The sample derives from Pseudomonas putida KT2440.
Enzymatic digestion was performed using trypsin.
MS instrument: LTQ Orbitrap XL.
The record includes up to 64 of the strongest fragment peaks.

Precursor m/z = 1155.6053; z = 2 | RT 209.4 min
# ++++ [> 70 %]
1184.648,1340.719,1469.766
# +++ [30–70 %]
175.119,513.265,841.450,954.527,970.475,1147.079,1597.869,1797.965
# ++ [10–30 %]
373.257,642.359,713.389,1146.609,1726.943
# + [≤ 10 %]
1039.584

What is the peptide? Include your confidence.
DVLNAAEKEGVMVLQAGPDVVR, very strong

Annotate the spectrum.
{"175.119": "y_1", "373.257": "y_3", "513.265": "b_5", "642.359": "y_6", "713.389": "y_7", "841.450": "b_8", "954.527": "y_9", "970.475": "b_9", "1146.609": "parent-H2O²⁺", "1147.079": "parent-NH3²⁺", "1184.648": "y_11", "1340.719": "y_13", "1469.766": "b_14", "1597.869": "y_15", "1726.943": "y_16", "1797.965": "y_17"}

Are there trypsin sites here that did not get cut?
Yes: after K8 (1 in all).